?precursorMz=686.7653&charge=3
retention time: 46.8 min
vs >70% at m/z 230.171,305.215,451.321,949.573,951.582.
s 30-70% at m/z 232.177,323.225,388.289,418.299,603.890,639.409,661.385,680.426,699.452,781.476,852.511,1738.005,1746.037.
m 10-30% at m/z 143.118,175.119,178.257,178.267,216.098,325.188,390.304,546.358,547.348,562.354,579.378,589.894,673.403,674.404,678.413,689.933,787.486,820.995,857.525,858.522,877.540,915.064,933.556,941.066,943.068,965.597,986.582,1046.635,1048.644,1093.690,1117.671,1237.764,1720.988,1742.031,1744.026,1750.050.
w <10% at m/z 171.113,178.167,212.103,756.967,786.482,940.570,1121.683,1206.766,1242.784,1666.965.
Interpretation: (tmtpro)-LQDK(tmtpro)LATTQK(tmtpro)
Conf.: firm
Share of listed intensity explained: 43%
Backbone bonds with an ion: 9 of 9
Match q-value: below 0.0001
From protein: Mitoregulin (Mtln, Q8BT35)
Location: 42-51
Measured neutral mass: 2057.274 Da
Residues whose order the peaks leave open: none
Assignments: 305.215 = cleaved tag, 390.304 = a1, 418.299 = b1, 451.321 = y1, 546.358 = b2, 547.348 = b4(2+), 562.354 = y2-NH3, 579.378 = y2, 603.890 = b5(2+), 639.409 = b6(2+), 661.385 = b3, 680.426 = y3, 689.933 = b7(2+), 699.452 = y7(2+), 756.967 = y8(2+), 781.476 = y4, 820.995 = y9(2+), 852.511 = y5, 965.597 = y6, 1093.690 = b4, 1206.766 = b5

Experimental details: This one is from Mus musculus. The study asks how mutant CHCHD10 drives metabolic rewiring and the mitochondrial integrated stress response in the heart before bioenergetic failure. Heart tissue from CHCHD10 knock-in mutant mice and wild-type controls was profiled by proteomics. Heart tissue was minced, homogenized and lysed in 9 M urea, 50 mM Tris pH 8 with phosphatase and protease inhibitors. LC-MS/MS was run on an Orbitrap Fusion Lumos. Sample conditions: material: heart. Digestion: trypsin. The instrument was Orbitrap Fusion Lumos, and the fragmentation method was HCD.